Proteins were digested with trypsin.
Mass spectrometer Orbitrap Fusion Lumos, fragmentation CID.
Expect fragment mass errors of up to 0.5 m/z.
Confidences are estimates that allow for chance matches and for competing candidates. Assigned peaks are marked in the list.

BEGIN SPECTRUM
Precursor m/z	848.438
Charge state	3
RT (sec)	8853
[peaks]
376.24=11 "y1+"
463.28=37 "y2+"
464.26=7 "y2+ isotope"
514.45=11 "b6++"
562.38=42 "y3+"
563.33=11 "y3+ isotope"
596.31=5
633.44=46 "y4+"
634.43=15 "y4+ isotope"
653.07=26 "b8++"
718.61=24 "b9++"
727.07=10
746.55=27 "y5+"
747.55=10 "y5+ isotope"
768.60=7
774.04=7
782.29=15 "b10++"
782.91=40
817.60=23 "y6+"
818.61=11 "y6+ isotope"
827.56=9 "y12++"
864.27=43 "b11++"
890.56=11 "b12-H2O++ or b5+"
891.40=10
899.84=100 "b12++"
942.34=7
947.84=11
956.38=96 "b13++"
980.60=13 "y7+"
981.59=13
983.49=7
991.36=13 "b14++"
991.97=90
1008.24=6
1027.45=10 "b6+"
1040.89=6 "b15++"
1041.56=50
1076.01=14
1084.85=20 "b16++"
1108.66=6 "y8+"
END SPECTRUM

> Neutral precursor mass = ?
In daltons, 2542.292, from (m/z − 1.00728) × 3.

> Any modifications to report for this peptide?
Yes, this peptide carries a TMT 6/10/11-plex tag on the N-terminus, carbamidomethylation on C2 and a TMT 6/10/11-plex tag on K17.

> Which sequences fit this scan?
[TMT6plex]-LC[Carbamidomethyl]SWNHYNMQYALAVSK[TMT6plex]
Probability correct: 0.99

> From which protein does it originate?
Periodic tryptophan protein 2 homolog (PWP2, Q15269), residues 862 to 878.

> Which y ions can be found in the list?
y1, y2, y3, y4, y5, y6, y7, y8 and y12.